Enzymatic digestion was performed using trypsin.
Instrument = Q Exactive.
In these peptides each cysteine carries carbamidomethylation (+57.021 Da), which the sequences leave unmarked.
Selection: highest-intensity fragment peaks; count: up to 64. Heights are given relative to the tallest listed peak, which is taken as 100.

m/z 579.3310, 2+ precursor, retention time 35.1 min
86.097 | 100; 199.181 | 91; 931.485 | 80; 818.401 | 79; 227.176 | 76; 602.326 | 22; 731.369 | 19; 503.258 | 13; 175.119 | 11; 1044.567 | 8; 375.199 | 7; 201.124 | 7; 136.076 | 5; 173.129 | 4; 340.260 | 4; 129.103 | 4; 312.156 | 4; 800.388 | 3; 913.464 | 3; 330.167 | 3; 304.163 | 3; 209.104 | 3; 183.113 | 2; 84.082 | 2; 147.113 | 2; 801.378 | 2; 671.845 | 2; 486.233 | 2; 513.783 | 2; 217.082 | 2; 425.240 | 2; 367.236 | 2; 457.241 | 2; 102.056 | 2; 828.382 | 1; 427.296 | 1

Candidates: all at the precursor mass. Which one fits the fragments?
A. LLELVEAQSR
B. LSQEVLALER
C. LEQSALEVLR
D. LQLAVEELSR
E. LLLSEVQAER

Choice E (LLLSEVQAER).

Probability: 99%
Ion assignments: immonium L/I 86.097 | immonium E 102.056 | internal LS-CO 173.129 | y1 175.119 | internal LS-H2O 183.113 | a2 199.181 | internal LS 201.124 | internal SE 217.082 | b2 227.176 | y2 304.163 | internal LSE-H2O 312.156 | internal LSE 330.167 | b3 340.260 | y3 375.199 | b4 427.296 | y8-H2O^2+ 457.241 | y4-NH3 486.233 | y4 503.258 | y9-H2O^2+ 513.783 | y5 602.326 | y6 731.369 | y7-H2O 800.388 | y7-NH3 801.378 | y7 818.401 | y8 931.485 | y9 1044.567